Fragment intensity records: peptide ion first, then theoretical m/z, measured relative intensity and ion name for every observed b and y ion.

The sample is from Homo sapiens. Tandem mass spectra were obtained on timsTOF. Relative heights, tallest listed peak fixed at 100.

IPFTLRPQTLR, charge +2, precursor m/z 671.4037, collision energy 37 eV
mz 459.2602, I 73, ion b4
mz 517.3093, I 68, ion y4
mz 614.3621, I 93, ion y5
mz 728.4454, I 100, ion b6
mz 770.4631, I 89, ion y6
mz 883.5472, I 56, ion y7
mz 984.5949, I 80, ion y8
mz 1054.6044, I 27, ion b9
mz 1167.6885, I 25, ion b10

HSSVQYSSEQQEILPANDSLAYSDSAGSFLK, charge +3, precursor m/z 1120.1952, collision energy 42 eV
mz 407.2653, I 22, ion y3
mz 494.2973, I 71, ion y4
mz 539.2573, I 43, ion b5
mz 551.3188, I 50, ion y5
mz 631.2758, I 44, ion b11++
mz 695.7971, I 100, ion b12++
mz 702.3206, I 62, ion b6
mz 709.3879, I 45, ion y7
mz 752.3392, I 72, ion b13++
mz 789.3526, I 33, ion b7
mz 808.8812, I 74, ion b14++
mz 857.4076, I 66, ion b15++
mz 871.9152, I 71, ion y17++
mz 876.3846, I 16, ion b8
mz 911.4469, I 60, ion y9
mz 928.4573, I 40, ion y18++
mz 984.9993, I 73, ion y19++
mz 1005.4272, I 34, ion b9
mz 1050.9771, I 32, ion b19++
mz 1074.5103, I 10, ion y10
mz 1133.4858, I 43, ion b10
mz 1143.0377, I 74, ion b21++
mz 1261.5443, I 19, ion b11
mz 1390.5869, I 7, ion b12
mz 1503.6710, I 26, ion b13
mz 1616.7551, I 16, ion b14

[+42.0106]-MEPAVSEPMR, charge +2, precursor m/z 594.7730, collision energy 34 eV
mz 400.1537, I 22, ion b3
mz 403.2122, I 31, ion y3
mz 471.1908, I 22, ion b4
mz 532.2548, I 33, ion y4
mz 619.2868, I 53, ion y5
mz 718.3552, I 85, ion y6
mz 789.3923, I 34, ion y7
mz 886.4451, I 100, ion y8
mz 1015.4877, I 33, ion y9

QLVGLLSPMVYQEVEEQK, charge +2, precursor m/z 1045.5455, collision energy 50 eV
mz 341.2183, I 47, ion b3
mz 398.2398, I 100, ion b4
mz 404.2140, I 32, ion y3
mz 511.3239, I 47, ion b5
mz 624.4079, I 39, ion b6
mz 632.3250, I 13, ion y5
mz 711.4399, I 13, ion b7
mz 889.4261, I 14, ion y7
mz 1052.4895, I 14, ion y8
mz 1201.6649, I 34, ion b11
mz 1379.6511, I 48, ion y11
mz 1466.6832, I 33, ion y12
mz 1692.8513, I 12, ion y14

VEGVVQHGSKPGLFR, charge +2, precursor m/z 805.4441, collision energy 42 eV
mz 492.2929, I 100, ion y4
mz 589.3456, I 64, ion y5
mz 717.4406, I 34, ion y6
mz 749.3940, I 48, ion b7
mz 804.4727, I 18, ion y7
mz 806.4155, I 73, ion b8
mz 861.4941, I 53, ion y8
mz 893.4476, I 78, ion b9
mz 998.5530, I 63, ion y9
mz 1225.6801, I 23, ion y11
mz 1381.7699, I 49, ion y13

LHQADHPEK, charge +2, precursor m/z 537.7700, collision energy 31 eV
mz 373.2082, I 39, ion y3
mz 379.2088, I 42, ion b3
mz 510.2671, I 98, ion y4
mz 565.2729, I 40, ion b5
mz 696.3311, I 45, ion y6
mz 702.3318, I 78, ion b6
mz 824.3897, I 100, ion y7
mz 961.4486, I 76, ion y8

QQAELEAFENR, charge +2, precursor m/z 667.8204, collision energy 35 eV
mz 328.1616, I 78, ion b3
mz 565.2729, I 39, ion y4
mz 636.3100, I 77, ion y5
mz 765.3526, I 100, ion y6
mz 878.4366, I 86, ion y7
mz 1007.4792, I 84, ion y8
mz 1078.5164, I 52, ion y9

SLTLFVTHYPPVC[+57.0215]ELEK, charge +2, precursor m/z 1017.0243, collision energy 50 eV
mz 302.1711, I 68, ion b3
mz 389.2395, I 90, ion y3
mz 518.2820, I 79, ion y4
mz 562.3235, I 73, ion b5
mz 661.3920, I 76, ion b6
mz 874.4339, I 55, ion y7
mz 971.4866, I 100, ion y8
mz 1062.5619, I 49, ion b9
mz 1134.5499, I 62, ion y9

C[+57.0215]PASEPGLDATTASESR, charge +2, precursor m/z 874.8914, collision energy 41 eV
mz 416.1598, I 65, ion b4
mz 545.2025, I 100, ion b5
mz 642.2552, I 67, ion b6
mz 650.3104, I 44, ion y6
mz 751.3581, I 75, ion y7
mz 812.3607, I 42, ion b8
mz 822.3952, I 20, ion y8
mz 937.4221, I 8, ion y9
mz 1099.4724, I 10, ion b11
mz 1204.5804, I 64, ion y12
mz 1333.6230, I 25, ion y13

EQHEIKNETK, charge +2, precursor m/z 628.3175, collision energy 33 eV
mz 248.1605, I 51, ion y2
mz 395.1674, I 16, ion b3
mz 491.2460, I 26, ion y4
mz 524.2100, I 33, ion b4
mz 619.3409, I 100, ion y5
mz 637.2940, I 25, ion b5
mz 732.4250, I 46, ion y6
mz 765.3890, I 23, ion b6
mz 861.4677, I 26, ion y7
mz 879.4319, I 23, ion b7
mz 998.5266, I 38, ion y8
mz 1008.4745, I 10, ion b8

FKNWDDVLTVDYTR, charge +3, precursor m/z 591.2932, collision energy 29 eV
mz 439.2299, I 36, ion y3
mz 453.2112, I 45, ion b7++
mz 554.2569, I 75, ion y4
mz 560.2771, I 67, ion b9++
mz 653.3253, I 46, ion y5
mz 691.3198, I 20, ion b5
mz 754.3730, I 100, ion y6
mz 806.3468, I 53, ion b6
mz 867.4570, I 38, ion y7
mz 905.4152, I 4, ion b7
mz 1018.4993, I 34, ion b8
mz 1081.5524, I 34, ion y9